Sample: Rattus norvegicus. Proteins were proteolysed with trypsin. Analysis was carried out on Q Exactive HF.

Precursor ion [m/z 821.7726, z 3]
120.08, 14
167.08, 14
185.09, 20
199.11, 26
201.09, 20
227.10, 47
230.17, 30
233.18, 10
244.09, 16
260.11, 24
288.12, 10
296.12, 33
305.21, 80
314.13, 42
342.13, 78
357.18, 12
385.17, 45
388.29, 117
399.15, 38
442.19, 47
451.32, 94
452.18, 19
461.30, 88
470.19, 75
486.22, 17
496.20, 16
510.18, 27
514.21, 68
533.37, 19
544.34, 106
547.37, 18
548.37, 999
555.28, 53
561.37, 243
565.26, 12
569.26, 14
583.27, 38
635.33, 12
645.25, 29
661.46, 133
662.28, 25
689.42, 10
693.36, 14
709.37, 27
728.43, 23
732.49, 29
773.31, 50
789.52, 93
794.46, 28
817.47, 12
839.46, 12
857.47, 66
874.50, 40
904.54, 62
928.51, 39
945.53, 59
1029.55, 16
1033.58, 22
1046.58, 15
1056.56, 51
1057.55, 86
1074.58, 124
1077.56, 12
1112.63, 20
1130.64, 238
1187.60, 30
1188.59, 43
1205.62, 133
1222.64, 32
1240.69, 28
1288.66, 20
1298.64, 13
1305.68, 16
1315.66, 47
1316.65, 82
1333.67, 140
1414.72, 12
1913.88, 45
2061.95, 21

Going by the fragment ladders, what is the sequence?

The precursor, m/z 821.7726 with charge state 3+, has neutral mass 2462.296 Da.

Start at 19.018 (water plus a proton) and follow the y series from the C-terminus:
y1 451.32: +432.30 = K(+304.21)
y2 548.37: +97.05 = P
y3 661.46: +113.09 = L/I
y4 732.49: +71.03 = A
y5 789.52: +57.03 = G
y6 904.54: +115.02 = D
y7 1033.58: +129.04 = E
y8 1130.64: +97.06 = P
Subtract the last y ion from the whole peptide (MH+): 1332.66 = a gap, not read here

Reading from the N-terminal end, the b series starts at a proton (1.007):
b2 561.37: +560.36 = a gap that may be K(+304.21) + Q (this step gives no order)
b ion 874.50: +313.13 = a gap, not read here
b ion 945.53: +71.03 = A
b ion 1074.58: +129.05 = E
b ion 1205.62: +131.04 = M
b ion 1333.67: +128.05 = Q

The steps fix <560.36><313.13>AEMQPEDGALPK[TMTpro], where a mass stands for residues that they leave open. Each L may be isoleucine.

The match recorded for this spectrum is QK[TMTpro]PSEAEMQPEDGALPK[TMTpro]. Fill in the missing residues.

QK[TMTpro] accounts for the 560.36 gap (calc. 560.361).
PSE accounts for the 313.13 gap (calc. 313.127).
Whole peptide: calculated 2462.297 Da, measured 2462.296.

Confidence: near certain
Peak assignments: int PS-H2O 167.08, int PS 185.09, int PE-CO 199.11, int EA 201.09, int PE 227.10, int DGA 244.09, int MQ 260.11, int SEA 288.12, int PSE-H2O 296.12, intact tag 305.21, int PSE 314.13, int PED 342.13, int DGAL 357.18, int PSEA 385.17, int PEDG 399.15, y1 451.32, int QPED 470.19, int PSEAE 514.21, a2 533.37, b2-NH3 544.34, y2 548.37, b2 561.37, int PEDGAL 583.27, int PSEAEM 645.25, y3 661.46, b4-NH3 728.43, y4 732.49, y5 789.52, b5-NH3 857.47, b5 874.50, y6 904.54, b6-NH3 928.51, b6 945.53, y7 1033.58, a7 1046.58, b7-H2O 1056.56, b7-NH3 1057.55, b7 1074.58, y8-H2O 1112.63, y8 1130.64, b8-H2O 1187.60, b8-NH3 1188.59, b8 1205.62, y9-H2O 1240.69, a9 1305.68, b9-H2O 1315.66, b9-NH3 1316.65, b9 1333.67